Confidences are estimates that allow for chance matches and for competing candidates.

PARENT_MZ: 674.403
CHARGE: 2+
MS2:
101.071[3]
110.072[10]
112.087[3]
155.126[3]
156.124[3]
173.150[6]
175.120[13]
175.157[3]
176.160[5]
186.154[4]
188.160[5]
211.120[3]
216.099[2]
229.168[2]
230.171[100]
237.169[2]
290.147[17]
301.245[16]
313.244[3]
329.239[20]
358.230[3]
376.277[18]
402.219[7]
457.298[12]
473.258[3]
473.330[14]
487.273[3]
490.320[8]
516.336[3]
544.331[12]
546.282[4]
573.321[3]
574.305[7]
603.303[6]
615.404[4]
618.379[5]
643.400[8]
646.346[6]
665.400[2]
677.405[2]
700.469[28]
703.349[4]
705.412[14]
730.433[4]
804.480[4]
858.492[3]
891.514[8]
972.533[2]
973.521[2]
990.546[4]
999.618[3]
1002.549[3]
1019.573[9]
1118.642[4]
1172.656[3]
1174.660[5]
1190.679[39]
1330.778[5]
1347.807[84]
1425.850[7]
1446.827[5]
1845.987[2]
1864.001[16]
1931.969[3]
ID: [TMT6plex]-VQSVSQNK[TMT6plex]
Match probability: 0.99
Modifications: a TMT 6/10/11-plex tag on the N-terminus and a TMT 6/10/11-plex tag on K8; Calculated mass: 1346.7924 Da; Cleavages seen: 7 of 7; Protein: U3 small nucleolar RNA-associated protein NOL7 (NOL7, Q9UMY1); Protein positions: 163-170; Species: Homo sapiens; Precursor neutral mass: 1346.791 Da; Order taken from the database: none
Interpreted peaks:
376.277 → y1 +K[TMT6plex]
490.320 → y2 +N
618.379 → y3 +Q
705.412 → y4 +S
804.480 → y5 +V
891.514 → y6 +S
1019.573 → y7 +Q
329.239 → b1 +[TMT6plex]-V
457.298 → b2 +Q
544.331 → b3 +S
643.400 → b4 +V
730.433 → b5 +S
858.492 → b6 +Q
972.533 → b7 +N
1002.549 → y7-NH3
301.245 → a1
516.336 → a3
615.404 → a4
665.400 → prec-H2O²⁺
1347.807 → prec
101.071 → Q immonium
230.171 → cleaved tag

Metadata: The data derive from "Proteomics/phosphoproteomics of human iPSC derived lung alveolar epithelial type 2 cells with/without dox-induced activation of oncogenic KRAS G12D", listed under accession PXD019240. The analysed material came from Homo sapiens. The digestion used trypsin. Tandem mass spectra were obtained on Q Exactive HF-X. Note that fragments of known charge are reported as if singly charged.